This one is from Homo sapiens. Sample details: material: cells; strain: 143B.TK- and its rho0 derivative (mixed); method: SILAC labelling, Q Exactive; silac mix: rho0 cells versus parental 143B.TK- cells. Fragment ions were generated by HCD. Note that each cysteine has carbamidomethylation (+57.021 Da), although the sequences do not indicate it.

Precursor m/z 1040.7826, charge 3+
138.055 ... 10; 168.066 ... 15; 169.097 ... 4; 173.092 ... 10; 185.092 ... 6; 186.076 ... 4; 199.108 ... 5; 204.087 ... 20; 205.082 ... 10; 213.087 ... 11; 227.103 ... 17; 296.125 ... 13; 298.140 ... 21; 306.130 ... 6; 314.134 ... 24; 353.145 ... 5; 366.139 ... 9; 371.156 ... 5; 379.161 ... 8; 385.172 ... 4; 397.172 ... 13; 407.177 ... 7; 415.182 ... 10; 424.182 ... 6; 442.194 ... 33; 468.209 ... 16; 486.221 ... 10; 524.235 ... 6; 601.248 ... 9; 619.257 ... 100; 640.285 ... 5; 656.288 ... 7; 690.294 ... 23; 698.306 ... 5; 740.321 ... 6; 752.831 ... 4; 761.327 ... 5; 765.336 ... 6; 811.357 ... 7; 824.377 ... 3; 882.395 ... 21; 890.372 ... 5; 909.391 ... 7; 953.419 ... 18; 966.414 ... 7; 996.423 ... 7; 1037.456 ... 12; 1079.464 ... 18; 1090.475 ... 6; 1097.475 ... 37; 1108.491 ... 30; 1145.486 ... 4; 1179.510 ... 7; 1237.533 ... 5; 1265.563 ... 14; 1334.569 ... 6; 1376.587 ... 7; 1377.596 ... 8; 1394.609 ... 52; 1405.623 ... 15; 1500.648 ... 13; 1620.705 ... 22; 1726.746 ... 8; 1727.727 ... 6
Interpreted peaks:
internal PA: 169.097
internal TA: 173.092
b2: 185.092
internal TP: 199.108
y2: 205.082
internal PD: 213.087
internal PE: 227.103
b3-H2O: 296.125
internal PAE: 298.140
y3: 306.130
b3: 314.134
internal PEGS: 371.156
internal PSAE: 385.172
y4: 407.177
internal PDTT: 415.182
b4-H2O: 424.182
b4: 442.194
internal PPEGS: 468.209
internal PDTTA: 486.221
internal PAEPE: 524.235
y6-H2O: 601.248
y6: 619.257
y7: 690.294
y8: 761.327
b7: 765.336
y9: 890.372
b9: 909.391
b10: 996.423
b11-H2O: 1079.464
b11: 1097.475
y12: 1145.486
b13: 1265.563
b14-H2O: 1376.587
b14-H2O iso1: 1377.596
b14: 1394.609
y17: 1500.648
b16: 1620.705
y19: 1726.746
Candidates, best first:
* SPEQPPEGSSTPAEPEPSGGGPSAEAAPDTTAD | 0.99
Modifications: none
Chemical formula: C128H194N34O57
Monoisotopic mass: 3119.3327 Da
Error: -2.2 ppm
Matched intensity: 69%
Protein match: A-kinase anchor protein 12 (AKAP12, Q02952)
Organism: Homo sapiens
Residues the ladder does not order: S1-P2, P5-E7, G8-S9, P12-A13, P15-E16, P17-G21, P22-A24, P28-D29, A32-D33